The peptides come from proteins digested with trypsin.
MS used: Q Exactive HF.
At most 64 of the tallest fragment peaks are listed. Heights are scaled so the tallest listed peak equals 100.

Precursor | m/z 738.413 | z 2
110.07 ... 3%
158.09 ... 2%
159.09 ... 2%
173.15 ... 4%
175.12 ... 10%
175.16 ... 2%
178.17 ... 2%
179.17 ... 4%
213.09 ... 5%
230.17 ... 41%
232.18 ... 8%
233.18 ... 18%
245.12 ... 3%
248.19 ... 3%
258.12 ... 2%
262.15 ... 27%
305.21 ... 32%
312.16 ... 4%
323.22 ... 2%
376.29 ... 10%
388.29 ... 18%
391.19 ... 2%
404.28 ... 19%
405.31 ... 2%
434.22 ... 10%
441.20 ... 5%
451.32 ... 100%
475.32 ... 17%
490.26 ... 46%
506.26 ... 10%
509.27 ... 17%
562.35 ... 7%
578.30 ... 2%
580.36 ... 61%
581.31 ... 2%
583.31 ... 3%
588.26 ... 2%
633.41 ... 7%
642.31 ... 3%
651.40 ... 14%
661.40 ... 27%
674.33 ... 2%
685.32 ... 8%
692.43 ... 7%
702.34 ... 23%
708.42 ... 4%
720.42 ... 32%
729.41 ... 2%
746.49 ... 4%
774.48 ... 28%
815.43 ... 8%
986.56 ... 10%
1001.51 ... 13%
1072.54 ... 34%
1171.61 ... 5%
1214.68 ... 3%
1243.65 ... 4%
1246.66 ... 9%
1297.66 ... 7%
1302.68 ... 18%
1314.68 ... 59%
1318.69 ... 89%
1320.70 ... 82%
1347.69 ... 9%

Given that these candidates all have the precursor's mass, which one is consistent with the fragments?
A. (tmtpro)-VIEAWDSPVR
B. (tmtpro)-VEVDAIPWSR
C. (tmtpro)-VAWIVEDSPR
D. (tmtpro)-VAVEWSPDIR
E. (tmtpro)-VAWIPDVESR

(tmtpro)-VAWIPDVESR, candidate E. Matched b and y ions stand at 3 for A, 6 for B, 9 for C, 5 for D and 14 for E.

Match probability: 0.99
Assigned peaks: 175.12 (y(1)) | 262.15 (y(2)) | 391.19 (y(3)) | 490.26 (y(4)) | 702.34 (y(6)) | 815.43 (y(7)) | 1001.51 (y(8)) | 1072.54 (y(9)) | 404.28 (b(1)) | 475.32 (b(2)) | 661.40 (b(3)) | 774.48 (b(4)) | 986.56 (b(6)) | 1214.68 (b(8)) | 158.09 (y(1)-NH3) | 245.12 (y(2)-NH3) | 588.26 (y(5)-NH3) | 685.32 (y(6)-NH3) | 376.29 (a(1)) | 633.41 (a(3)) | 746.49 (a(4)) | 729.41 (prec-H2O++) | 312.16 (internal-PDV) | 441.20 (internal-PDVE) | 159.09 (imm(W)) | 305.21 (intact tag)